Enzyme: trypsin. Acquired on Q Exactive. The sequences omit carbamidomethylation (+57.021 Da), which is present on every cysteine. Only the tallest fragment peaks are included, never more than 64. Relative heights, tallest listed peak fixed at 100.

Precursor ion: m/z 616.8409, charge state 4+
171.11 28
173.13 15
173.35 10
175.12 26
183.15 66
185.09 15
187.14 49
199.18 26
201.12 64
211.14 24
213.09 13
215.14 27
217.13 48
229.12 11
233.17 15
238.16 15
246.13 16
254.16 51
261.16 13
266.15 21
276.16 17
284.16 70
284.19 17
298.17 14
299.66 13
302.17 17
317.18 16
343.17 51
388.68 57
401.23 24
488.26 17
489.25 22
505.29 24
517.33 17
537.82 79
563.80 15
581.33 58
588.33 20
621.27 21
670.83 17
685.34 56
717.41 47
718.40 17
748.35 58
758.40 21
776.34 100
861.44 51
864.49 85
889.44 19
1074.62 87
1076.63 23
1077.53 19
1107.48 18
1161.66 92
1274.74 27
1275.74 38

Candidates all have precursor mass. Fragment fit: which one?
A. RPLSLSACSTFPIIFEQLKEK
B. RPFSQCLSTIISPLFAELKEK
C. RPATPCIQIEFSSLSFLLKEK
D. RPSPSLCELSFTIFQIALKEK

Candidate B, RPFSQCLSTIISPLFAELKEK.

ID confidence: 99%
Assigned peaks: 776.34 [b6] | 1161.66 [y10] | 1074.62 [y9] | 864.49 [y7] | 537.82 [y9^2] | 284.16 [internal-LST-H2O] | 183.15 [internal-PL-CO] | 201.12 [internal-LS] | 581.33 [y10^2] | 748.35 [a6] | 388.68 [b6^2] | 861.44 [a7] | 254.16 [b2] | 187.14 [internal-TI-CO] | 717.41 [y6] | 1275.74 [y11 M+1] | 215.14 [internal-TI] | 1274.74 [y11] | 401.23 [b3] | 211.14 [internal-PL] | 1077.53 [b9] | 889.44 [b7] | 302.17 [internal-LST] | 488.26 [b4] | 517.33 [y4] | 276.16 [y2] | 233.17 [internal-LF-CO] | 185.09 [internal-SP] | 173.13 [internal-LS-CO] | 298.17 [internal-ISP] | 299.66 [b5-H2O^2] | 261.16 [internal-LF]